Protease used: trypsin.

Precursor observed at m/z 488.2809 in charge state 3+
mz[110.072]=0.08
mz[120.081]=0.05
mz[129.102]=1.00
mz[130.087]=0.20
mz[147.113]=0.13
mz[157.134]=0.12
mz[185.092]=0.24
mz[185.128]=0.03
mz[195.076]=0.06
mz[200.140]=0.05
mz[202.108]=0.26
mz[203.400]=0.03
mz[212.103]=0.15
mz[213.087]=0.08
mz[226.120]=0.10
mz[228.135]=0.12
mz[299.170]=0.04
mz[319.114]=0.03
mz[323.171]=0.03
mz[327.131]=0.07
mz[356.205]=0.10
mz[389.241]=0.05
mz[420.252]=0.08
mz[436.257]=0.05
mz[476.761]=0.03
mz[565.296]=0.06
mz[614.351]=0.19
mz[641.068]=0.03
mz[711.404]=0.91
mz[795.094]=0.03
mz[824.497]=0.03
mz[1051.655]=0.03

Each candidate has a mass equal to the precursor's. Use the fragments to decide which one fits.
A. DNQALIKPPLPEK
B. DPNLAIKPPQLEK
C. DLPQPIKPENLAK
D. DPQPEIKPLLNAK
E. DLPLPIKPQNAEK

DPNLAIKPPQLEK (B).

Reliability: high
Labelled peaks: y1-H2O+ 129.102, y1-NH3+ 130.087, y1+ 147.113, internal LA-CO 157.134, a2+ 185.092, internal LA 185.128, b2-H2O+ 195.076, internal NL-CO 200.140, internal PN 212.103, b2+ 213.087, internal PQ 226.120, internal NL 228.135, y5-NH3++ 299.170, internal PPQ 323.171, b3+ 327.131, y6++ 356.205, y3+ 389.241, y7++ 420.252, internal PPQL 436.257, internal PPQLE 565.296, y5+ 614.351, y6+ 711.404